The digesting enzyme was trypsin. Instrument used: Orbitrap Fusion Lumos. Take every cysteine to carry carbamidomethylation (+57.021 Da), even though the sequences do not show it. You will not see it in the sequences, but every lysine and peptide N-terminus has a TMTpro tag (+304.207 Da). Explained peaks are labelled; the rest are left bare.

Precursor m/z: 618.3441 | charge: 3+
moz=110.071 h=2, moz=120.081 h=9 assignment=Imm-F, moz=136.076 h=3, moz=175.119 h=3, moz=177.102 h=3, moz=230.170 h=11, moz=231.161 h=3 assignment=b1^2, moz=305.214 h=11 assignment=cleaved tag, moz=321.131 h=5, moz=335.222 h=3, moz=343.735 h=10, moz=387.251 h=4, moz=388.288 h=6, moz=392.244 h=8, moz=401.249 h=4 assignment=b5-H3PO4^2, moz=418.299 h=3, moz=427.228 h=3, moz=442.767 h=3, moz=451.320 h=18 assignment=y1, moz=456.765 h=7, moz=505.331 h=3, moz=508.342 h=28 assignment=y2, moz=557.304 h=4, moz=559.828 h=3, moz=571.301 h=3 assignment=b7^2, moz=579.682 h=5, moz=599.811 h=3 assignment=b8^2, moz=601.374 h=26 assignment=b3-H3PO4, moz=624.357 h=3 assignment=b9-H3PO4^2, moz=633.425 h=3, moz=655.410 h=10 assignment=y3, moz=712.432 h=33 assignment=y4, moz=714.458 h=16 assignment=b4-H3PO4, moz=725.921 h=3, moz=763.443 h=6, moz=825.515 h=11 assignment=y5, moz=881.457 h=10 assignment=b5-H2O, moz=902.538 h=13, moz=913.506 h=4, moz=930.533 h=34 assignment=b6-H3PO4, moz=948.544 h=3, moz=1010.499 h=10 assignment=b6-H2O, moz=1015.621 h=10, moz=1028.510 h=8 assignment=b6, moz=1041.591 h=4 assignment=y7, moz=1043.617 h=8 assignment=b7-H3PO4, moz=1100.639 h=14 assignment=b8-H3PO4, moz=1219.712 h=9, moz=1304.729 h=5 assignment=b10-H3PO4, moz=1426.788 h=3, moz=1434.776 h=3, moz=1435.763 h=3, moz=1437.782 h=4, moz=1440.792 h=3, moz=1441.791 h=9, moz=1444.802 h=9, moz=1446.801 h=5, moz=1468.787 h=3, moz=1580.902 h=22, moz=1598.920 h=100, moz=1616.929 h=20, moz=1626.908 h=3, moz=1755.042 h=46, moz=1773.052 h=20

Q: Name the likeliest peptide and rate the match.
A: RAS[Phospho]LSEIGFGK
Est. probability: 99%

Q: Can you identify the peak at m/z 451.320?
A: The identity of the m/z 451.320 peak is y1: the last residue (K), charge 1+.